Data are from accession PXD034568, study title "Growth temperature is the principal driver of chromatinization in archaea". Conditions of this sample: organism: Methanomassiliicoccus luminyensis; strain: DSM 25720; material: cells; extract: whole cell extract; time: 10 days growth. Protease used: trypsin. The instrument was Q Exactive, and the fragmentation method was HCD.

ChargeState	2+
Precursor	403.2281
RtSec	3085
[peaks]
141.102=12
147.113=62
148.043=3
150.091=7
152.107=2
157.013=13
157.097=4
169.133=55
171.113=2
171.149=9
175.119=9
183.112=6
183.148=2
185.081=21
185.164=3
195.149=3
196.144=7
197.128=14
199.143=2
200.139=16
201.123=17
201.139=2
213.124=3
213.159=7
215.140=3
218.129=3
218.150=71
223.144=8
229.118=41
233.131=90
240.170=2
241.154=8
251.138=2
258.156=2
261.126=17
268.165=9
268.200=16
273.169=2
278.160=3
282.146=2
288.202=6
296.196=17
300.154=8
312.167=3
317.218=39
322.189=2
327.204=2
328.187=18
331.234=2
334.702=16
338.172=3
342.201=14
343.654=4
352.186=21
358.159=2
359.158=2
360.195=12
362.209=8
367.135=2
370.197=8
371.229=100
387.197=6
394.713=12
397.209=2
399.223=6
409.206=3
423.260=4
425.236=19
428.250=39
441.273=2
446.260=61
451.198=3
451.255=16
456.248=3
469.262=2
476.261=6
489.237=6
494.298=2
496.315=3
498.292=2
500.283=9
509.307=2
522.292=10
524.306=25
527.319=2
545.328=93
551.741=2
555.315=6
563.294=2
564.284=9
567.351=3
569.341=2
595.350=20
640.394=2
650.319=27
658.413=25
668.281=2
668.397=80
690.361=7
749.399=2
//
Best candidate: M[+15.9949]LVEVAK [75%] / M[+15.9949]IVEVAK [20%]
Observed mass: 804.442 Da
Fragment matches under the best match:
y(1) 147.113
b(2)-CH4SO 197.128
y(2)-H2O 200.139
y(2)-NH3 201.123
y(2) 218.150
a(2) 233.131
b(2) 261.126
y(5)(2+) 273.169
internal EVA-H2O 282.146
b(3)-CH4SO 296.196
internal EVA 300.154
y(3) 317.218
internal VEV 328.187
internal LVE 342.201
b(3) 360.195
precursor-CH4SO(2+) 371.229
precursor-NH3(2+) 394.713
internal VEVA 399.223
b(4)-CH4SO 425.236
y(4)-H2O 428.250
internal LVEV 441.273
y(4) 446.260
b(4) 489.237
b(5)-CH4SO 524.306
y(5)-H2O 527.319
y(5) 545.328
y(6) 658.413